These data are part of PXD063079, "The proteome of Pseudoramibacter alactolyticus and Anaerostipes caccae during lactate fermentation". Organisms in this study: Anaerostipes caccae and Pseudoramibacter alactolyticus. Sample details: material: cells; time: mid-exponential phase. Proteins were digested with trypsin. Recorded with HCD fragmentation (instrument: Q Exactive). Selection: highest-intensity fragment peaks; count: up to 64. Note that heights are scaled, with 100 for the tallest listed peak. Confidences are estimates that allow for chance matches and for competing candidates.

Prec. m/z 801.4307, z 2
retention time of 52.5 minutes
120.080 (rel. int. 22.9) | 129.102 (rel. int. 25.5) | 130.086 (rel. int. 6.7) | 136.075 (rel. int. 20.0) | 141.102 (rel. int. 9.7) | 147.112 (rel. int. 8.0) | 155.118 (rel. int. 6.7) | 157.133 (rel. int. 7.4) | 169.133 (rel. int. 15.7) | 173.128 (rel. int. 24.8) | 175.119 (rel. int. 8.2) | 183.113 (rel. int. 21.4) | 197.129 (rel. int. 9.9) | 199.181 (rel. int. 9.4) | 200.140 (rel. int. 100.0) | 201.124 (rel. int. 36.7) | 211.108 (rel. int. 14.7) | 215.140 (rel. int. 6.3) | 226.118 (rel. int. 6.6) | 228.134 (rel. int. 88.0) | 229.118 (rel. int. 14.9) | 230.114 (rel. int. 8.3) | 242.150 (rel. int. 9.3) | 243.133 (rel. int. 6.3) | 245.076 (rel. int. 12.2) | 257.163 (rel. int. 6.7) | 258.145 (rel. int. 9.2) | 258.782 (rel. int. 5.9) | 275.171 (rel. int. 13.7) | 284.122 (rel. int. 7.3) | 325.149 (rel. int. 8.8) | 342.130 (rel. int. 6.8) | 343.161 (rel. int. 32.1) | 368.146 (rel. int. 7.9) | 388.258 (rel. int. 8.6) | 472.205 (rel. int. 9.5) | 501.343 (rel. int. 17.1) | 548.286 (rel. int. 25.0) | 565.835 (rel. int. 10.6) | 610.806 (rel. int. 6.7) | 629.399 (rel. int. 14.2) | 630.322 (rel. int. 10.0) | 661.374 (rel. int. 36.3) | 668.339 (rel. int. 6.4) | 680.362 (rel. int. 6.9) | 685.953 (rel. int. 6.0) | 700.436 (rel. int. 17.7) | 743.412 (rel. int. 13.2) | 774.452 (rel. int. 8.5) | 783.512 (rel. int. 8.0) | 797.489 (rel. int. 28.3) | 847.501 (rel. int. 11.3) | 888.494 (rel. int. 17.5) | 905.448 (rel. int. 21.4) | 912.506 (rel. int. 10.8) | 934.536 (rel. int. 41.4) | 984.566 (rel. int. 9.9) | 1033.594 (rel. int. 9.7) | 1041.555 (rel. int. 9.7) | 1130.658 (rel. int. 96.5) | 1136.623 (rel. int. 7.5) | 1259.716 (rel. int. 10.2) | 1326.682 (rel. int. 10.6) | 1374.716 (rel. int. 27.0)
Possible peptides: {"NLDEPVSFAQLLQK": "99%"}
Calculated monoisotopic mass: 1600.8461 Da; Precursor error: +0.5 ppm; Cleavages seen: 12 of 13; Species: Anaerostipes caccae; Order not shown by the fragments: N1-L2
What each peak is: 120.08: immonium F, 129.10: y1-18, 130.09: y1-17, 147.11: y1, 169.13: int. PV-28, 197.13: int. PV, 200.14: a2, 201.12: int. LD-28, 211.11: b2-17, 228.13: b2, 229.12: int. LD, 242.15: int. QL, 245.08: int. DE, 257.16: y2-18, 258.15: y2-17, 275.17: y2, 325.15: b3-18, 342.13: int. DEP, 343.16: b3, 388.26: y3, 472.21: b4, 501.34: y4, 565.84: y10(2+), 629.40: y5, 630.32: int. PVSFAQ, 700.44: y6, 847.50: y7, 934.54: y8, 1033.59: y9, 1130.66: y10, 1259.72: y11, 1374.72: y12